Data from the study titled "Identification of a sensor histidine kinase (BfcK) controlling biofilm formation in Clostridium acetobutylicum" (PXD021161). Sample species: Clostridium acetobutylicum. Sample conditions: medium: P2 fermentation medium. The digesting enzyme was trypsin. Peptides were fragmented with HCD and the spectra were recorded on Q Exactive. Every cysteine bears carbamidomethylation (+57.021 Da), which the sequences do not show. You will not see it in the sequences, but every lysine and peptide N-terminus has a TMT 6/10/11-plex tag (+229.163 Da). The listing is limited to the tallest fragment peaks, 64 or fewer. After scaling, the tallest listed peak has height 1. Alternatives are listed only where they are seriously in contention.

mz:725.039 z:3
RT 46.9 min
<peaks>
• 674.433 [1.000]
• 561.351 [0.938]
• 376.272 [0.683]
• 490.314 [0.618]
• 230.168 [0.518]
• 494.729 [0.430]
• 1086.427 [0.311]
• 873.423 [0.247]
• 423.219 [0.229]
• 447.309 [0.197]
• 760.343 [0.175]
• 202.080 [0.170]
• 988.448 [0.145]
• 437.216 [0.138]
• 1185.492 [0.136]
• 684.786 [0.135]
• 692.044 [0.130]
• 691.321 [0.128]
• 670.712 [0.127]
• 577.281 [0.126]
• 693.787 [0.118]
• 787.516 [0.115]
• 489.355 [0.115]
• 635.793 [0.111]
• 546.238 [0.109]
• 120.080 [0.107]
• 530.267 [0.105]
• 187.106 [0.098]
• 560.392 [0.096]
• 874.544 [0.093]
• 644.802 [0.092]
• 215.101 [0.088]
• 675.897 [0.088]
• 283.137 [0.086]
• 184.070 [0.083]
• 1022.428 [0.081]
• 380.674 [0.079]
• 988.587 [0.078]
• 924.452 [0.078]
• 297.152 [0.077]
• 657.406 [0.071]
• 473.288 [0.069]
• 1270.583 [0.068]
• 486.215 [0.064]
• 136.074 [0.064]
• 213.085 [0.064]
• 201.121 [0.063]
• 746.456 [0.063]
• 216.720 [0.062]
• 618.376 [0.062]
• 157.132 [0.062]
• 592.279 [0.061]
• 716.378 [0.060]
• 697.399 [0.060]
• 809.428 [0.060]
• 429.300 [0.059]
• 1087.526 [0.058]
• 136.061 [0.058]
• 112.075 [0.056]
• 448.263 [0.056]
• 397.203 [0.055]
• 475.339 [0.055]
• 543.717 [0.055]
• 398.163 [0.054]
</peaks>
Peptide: M[Oxidation]EANS[Phospho]IDVNSILANK, probability 99%
PTMs: oxidation on M1 and phosphorylation on S5; Monoisotopic mass: 2172.0903 Da; Cleavages seen: 10 of 14; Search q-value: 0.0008; Organism: Clostridium acetobutylicum; Order taken from the database: M1-A3, S5-D7
Labelled peaks: 674.433 -> y4 | 561.351 -> y3 | 376.272 -> y1 | 490.314 -> y2 | 230.168 -> cleaved tag | 1086.427 -> b7 | 873.423 -> b6-H3PO4 | 760.343 -> b5-H3PO4 | 202.080 -> internal NS | 988.448 -> b7-H3PO4 | 1185.492 -> b8 | 691.321 -> b4 | 577.281 -> b3 | 787.516 -> y5 | 187.106 -> internal DV-CO | 874.544 -> y6 | 215.101 -> internal DV | 184.070 -> internal NS-H2O | 1022.428 -> b7-CH4SO | 988.587 -> y7 | 657.406 -> y4-NH3 | 473.288 -> y2-NH3 | 201.121 -> internal SI | 1087.526 -> b8-H3PO4